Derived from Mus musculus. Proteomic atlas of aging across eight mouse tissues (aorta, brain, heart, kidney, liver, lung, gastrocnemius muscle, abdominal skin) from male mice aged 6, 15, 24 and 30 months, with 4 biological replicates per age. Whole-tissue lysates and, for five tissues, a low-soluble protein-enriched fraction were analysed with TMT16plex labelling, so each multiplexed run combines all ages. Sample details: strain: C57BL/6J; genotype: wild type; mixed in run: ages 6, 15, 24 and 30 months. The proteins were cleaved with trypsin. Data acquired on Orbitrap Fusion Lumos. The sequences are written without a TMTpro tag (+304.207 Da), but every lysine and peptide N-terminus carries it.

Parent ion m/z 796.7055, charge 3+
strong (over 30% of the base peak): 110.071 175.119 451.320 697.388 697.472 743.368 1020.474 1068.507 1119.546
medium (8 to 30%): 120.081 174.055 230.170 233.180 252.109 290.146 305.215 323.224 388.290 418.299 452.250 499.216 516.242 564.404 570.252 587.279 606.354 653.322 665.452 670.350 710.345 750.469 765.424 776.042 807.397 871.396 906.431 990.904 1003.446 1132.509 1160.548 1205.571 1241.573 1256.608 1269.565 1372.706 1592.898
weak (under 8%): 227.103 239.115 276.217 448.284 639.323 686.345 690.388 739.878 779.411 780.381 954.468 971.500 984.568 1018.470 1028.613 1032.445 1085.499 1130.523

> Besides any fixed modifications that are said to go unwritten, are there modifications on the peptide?
Yes, this peptide has oxidation on M1 and dioxidation on W4.

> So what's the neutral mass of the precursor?
Neutral mass = 3 × (m/z − 1.00728) = 2387.095 Da.

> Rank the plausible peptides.
1. M(+15.99)NSW(+31.99)FNHVNYGVAPEDR [probable]

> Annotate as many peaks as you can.
y1 at 175.119, y2 at 290.146, y4 at 516.242, y5 at 587.279, y6 at 686.345, y7 at 743.368, y8 at 906.431, y9 at 1020.474, y10 at 1119.546, y11 at 1256.608, b1 at 452.250, b3 at 653.322, b4 at 871.396, b5 at 1018.470, b6 at 1132.509, b7 at 1269.565, y4-NH3 at 499.216, y5-NH3 at 570.252, y9-NH3 at 1003.446, b4-CH4SO at 807.397, b5-CH4SO at 954.468, b6-CH4SO at 1068.507, b7-CH4SO at 1205.571, a7 at 1241.573, int(PE) at 227.103, int(NH) at 252.109, imm. H at 110.071, imm. F at 120.081, cleaved tag at 305.215

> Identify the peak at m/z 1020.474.
Assignment for m/z 1020.474: y9, i.e. the last 9 residues (NYGVAPEDR), charge 1+.

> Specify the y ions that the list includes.
y1, y2, y4, y5, y6, y7, y8, y9, y10 and y11.